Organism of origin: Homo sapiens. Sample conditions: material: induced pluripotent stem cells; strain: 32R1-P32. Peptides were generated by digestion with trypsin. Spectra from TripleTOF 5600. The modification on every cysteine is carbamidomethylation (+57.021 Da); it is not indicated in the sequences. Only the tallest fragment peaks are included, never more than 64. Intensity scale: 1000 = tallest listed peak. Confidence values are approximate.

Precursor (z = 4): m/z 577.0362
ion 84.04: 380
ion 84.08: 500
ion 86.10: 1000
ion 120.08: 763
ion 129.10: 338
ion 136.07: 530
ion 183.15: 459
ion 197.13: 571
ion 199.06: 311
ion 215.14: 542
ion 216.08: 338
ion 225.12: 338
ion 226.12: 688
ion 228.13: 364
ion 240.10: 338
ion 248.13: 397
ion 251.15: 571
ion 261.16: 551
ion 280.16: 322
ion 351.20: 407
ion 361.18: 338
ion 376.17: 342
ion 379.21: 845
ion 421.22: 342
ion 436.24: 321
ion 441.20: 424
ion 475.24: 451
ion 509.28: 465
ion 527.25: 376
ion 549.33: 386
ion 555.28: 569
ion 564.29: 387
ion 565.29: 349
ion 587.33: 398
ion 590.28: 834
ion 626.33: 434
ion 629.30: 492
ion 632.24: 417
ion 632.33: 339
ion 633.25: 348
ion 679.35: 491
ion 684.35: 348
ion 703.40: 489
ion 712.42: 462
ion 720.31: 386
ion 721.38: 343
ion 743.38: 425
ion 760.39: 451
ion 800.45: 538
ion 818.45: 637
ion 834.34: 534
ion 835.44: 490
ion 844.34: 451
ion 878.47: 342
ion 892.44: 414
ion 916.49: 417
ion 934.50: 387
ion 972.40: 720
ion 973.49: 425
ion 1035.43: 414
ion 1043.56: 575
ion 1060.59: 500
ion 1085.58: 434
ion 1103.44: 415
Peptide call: EIGNLLHPSVPISNDEDVDNK
Confidence in the match: highly likely
Also possible: none found
Modifications: none | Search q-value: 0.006 | From protein: Serine--tRNA ligase, cytoplasmic (SARS1, P49591) | Species: Homo sapiens
Annotated peaks:
84.08	immonium K-NH3
86.10	immonium L/I
129.10	y1-H2O
215.14	a2
225.12	b2-H2O
261.16	y2
421.22	int HPSV
475.24	y4
527.25	int PISND
590.28	y5
760.39	b7-NH3
834.34	y7
1035.43	y9
1043.56	b10-NH3
1060.59	b10